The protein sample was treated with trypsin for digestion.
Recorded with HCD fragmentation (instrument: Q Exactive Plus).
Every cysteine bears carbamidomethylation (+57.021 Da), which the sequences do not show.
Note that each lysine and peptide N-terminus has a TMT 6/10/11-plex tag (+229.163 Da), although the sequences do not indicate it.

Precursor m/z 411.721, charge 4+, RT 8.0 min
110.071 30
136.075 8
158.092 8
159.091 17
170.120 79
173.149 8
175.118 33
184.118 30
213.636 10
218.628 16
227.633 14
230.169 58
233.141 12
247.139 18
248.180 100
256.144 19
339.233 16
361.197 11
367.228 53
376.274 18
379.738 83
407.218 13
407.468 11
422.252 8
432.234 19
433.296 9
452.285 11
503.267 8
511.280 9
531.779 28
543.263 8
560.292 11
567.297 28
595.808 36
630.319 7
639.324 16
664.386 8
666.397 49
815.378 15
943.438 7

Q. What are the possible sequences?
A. {"HSGAIWREM[Oxidation]RR": "90%"}

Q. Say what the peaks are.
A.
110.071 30 immonium H
136.075 8 ?
158.092 8 y1-NH3
159.091 17 immonium W
170.120 79 ?
173.149 8 ?
175.118 33 y1
184.118 30 b1++
213.636 10 ?
218.628 16 b2-H2O++
227.633 14 b2++
230.169 58 whole tag
233.141 12 ?
247.139 18 b3-H2O++
248.180 100 ?
256.144 19 b3++
339.233 16 a1
361.197 11 ?
367.228 53 b1
376.274 18 ?
379.738 83 ?
407.218 13 parent-H2O++++
407.468 11 parent-NH3++++
422.252 8 ?
432.234 19 b6-H2O++
433.296 9 ?
452.285 11 ?
503.267 8 ?
511.280 9 b3
531.779 28 y7++
543.263 8 ?
560.292 11 ?
567.297 28 y8++
595.808 36 y9++
630.319 7 y10-H2O++
639.324 16 y10++
664.386 8 ?
666.397 49 ?
815.378 15 ?
943.438 7 ?

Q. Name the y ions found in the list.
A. y1, y7, y8, y9 and y10.

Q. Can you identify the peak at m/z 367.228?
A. The signal at m/z 367.228 is annotated b1: the first residue (H), charge 1+.

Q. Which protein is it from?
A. Pentatricopeptide repeat-containing protein (CTHT_0052030, G0SDJ7, Chaetomium thermophilum), residues 737 to 747.